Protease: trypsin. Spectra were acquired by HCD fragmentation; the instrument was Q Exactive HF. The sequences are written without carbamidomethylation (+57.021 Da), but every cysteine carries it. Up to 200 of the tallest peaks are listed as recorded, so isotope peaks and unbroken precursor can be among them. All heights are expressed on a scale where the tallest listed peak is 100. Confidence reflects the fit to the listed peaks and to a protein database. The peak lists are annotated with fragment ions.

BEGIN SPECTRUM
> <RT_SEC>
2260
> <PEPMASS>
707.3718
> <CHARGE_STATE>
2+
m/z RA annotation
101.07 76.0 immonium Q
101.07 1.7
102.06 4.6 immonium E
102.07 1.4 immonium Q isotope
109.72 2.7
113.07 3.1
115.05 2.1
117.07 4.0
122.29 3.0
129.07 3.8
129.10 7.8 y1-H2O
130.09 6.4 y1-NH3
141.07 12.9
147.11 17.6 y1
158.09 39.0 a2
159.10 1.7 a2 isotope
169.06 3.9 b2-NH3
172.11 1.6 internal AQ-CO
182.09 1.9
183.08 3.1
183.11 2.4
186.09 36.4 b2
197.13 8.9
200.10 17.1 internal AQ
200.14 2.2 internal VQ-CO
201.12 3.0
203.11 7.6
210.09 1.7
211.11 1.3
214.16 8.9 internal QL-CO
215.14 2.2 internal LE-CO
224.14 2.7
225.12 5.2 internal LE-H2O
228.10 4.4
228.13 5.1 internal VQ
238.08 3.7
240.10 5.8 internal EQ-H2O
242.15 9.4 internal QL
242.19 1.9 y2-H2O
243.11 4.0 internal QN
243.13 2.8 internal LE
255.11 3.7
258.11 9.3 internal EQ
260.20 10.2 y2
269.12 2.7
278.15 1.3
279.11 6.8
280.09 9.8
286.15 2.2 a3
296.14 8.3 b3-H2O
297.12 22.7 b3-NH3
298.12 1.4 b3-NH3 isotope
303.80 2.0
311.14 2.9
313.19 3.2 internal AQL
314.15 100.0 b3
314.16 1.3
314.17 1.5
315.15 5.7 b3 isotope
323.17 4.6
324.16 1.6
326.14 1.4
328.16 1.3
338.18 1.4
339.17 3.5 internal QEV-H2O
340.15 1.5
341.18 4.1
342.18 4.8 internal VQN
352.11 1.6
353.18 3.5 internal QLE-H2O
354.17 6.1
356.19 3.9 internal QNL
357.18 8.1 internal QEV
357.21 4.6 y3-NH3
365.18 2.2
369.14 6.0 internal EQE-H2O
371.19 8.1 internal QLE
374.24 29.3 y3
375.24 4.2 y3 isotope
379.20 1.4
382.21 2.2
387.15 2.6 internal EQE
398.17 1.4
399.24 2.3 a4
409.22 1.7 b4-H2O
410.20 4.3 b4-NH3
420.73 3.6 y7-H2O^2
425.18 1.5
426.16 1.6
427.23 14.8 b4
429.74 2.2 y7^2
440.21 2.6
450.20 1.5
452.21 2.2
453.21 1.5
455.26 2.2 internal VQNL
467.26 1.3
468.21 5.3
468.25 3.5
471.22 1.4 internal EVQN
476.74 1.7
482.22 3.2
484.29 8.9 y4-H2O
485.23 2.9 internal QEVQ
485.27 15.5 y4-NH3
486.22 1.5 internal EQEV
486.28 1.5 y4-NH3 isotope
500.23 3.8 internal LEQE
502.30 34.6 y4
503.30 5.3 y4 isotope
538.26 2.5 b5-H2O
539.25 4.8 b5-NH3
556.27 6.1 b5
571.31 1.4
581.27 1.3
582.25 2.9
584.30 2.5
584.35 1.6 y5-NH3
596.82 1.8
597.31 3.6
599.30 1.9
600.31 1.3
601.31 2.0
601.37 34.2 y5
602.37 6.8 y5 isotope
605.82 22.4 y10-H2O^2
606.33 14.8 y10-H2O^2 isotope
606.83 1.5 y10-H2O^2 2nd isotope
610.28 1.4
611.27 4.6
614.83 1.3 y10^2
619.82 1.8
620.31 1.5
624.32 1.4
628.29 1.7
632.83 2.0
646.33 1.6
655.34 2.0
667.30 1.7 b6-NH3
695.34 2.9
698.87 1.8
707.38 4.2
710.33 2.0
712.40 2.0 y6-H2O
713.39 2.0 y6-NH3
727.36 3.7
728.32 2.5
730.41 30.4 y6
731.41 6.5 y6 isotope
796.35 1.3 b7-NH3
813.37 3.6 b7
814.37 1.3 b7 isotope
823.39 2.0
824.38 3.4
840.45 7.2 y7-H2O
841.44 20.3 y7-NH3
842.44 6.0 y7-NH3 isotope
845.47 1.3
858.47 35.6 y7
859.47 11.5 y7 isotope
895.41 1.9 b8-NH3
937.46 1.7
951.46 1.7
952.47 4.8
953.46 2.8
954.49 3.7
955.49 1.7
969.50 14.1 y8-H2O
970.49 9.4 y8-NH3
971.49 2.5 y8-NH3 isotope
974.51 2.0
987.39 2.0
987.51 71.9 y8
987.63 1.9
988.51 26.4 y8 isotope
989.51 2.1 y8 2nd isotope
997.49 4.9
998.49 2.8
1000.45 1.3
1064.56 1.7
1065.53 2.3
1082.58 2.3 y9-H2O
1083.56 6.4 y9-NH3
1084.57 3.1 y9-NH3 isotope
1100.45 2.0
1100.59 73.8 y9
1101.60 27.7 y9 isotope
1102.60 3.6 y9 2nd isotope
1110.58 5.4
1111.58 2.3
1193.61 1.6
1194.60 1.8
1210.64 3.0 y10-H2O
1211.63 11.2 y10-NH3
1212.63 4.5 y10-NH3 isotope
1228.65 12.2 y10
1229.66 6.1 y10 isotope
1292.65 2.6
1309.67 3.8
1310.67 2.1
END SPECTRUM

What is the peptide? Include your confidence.
NAQLEQEVQNLK (0.99)

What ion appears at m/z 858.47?
The signal at m/z 858.47 is annotated y7: the last 7 residues (QEVQNLK), charge 1+.

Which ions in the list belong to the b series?
b2, b3, b4, b5 and b7.